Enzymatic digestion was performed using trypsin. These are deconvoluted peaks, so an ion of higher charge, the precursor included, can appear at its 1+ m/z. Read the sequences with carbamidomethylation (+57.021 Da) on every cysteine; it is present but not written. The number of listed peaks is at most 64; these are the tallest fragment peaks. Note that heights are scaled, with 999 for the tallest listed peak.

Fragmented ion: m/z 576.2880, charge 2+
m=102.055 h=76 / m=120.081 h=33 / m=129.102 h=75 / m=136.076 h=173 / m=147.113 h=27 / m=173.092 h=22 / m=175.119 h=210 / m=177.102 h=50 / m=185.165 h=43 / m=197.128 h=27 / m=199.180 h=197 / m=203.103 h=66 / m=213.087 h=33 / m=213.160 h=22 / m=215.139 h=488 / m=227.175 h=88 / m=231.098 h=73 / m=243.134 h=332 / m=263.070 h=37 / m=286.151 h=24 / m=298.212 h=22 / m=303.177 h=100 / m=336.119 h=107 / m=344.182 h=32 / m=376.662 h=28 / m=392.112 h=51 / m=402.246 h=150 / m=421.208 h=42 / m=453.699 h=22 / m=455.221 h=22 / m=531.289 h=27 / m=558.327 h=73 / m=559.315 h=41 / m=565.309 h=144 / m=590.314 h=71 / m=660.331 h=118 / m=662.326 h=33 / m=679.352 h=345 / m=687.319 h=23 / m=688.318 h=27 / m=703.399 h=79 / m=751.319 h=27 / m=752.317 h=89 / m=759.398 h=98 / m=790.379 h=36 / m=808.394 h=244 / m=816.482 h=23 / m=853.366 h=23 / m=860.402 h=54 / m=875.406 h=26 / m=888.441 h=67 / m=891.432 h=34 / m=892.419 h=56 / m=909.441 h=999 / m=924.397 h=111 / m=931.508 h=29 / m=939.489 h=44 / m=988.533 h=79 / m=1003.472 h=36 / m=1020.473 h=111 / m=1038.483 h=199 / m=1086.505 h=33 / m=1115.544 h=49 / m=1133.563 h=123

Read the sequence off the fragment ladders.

Precursor record: m/z 576.2880 | charge 2+ | neutral mass 1150.561 Da.

y ions, from the C-terminus, starting at water plus a proton (19.018):
y1 175.119: +156.101 = R
y2 303.177: +128.058 = Q
y3 402.246: +99.069 = V
y4 565.309: +163.063 = Y
y5 679.352: +114.043 = N
y6 808.394: +129.042 = E
y7 909.441: +101.047 = T
y8 1038.483: +129.042 = E
Gap from the last y ion to MH+: 113.09 = L/I

Take a proton (1.007) as the start and read the b series from the N-terminus:
b2 243.134: +242.127 = possibly E + L/I, or K + N (order not shown)
b3 344.182: +101.048 = T

The spectrum matches LETENYVQR, whose calculated mass is 1150.562 Da. Caveat: nothing in these steps tells L from I.

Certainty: 0.99
Annotation: {"102.055": "imm(E)", "136.076": "imm(Y)", "175.119": "y1", "203.103": "internal ET-CO", "213.087": "internal ET-H2O", "215.139": "a2", "231.098": "internal ET", "243.134": "b2", "286.151": "y2-NH3", "303.177": "y2", "344.182": "b3", "402.246": "y3", "455.221": "y7^2", "565.309": "y4", "662.326": "y5-NH3", "679.352": "y5", "790.379": "y6-H2O", "808.394": "y6", "891.432": "y7-H2O", "892.419": "y7-NH3", "909.441": "y7", "1020.473": "y8-H2O", "1038.483": "y8"}